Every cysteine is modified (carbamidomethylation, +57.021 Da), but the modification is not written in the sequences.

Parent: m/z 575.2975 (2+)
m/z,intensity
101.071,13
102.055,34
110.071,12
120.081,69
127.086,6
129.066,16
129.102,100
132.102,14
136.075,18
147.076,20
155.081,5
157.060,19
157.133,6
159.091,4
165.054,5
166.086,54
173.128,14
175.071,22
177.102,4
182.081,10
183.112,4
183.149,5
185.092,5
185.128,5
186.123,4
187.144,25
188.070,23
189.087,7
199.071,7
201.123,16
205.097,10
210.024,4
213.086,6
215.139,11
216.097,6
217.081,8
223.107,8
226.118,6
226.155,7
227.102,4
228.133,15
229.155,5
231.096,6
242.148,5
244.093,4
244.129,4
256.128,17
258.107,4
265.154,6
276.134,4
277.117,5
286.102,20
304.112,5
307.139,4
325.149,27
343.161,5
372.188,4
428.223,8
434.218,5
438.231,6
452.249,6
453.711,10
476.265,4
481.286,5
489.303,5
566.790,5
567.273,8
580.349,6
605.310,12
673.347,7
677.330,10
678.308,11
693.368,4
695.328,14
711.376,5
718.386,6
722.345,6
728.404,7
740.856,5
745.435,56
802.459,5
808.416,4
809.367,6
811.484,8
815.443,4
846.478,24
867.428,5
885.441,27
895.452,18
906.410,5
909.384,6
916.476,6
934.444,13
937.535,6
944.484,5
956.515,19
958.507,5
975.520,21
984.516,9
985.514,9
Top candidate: SSETPRINVF [99%]
Precursor mass error: -1.9 ppm
Matched intensity: 38%
Protein match: Malonate--CoA ligase ACSF3, mitochondrial (ACSF3, Q4G176)
Residues: 281-290
Taxon: Homo sapiens
Precursor neutral mass: 1148.580 Da
Labelled peaks:
| m/z | ion |
|---|---|
| 102.055 | E immonium |
| 120.081 | F immonium |
| 147.076 | a2 |
| 157.060 | b2-18 |
| 166.086 | y1 |
| 175.071 | b2 |
| 265.154 | y2 |
| 286.102 | b3-18 |
| 304.112 | b3 |
| 434.218 | b8-18^2 |
| 481.286 | int PRIN |
| 566.790 | parent-17^2 |
| 728.404 | y6-17 |
| 745.435 | y6 |
| 846.478 | y7 |
| 867.428 | b8-18 |
| 885.441 | b8 |
| 956.515 | a9 |
| 958.507 | y8-17 |
| 975.520 | y8 |
| 984.516 | b9 |
| 985.514 | b9 iso1 |

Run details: Sampled organism(s): Homo sapiens. Digest: chymotrypsin. These are HCD spectra acquired on Q Exactive Plus.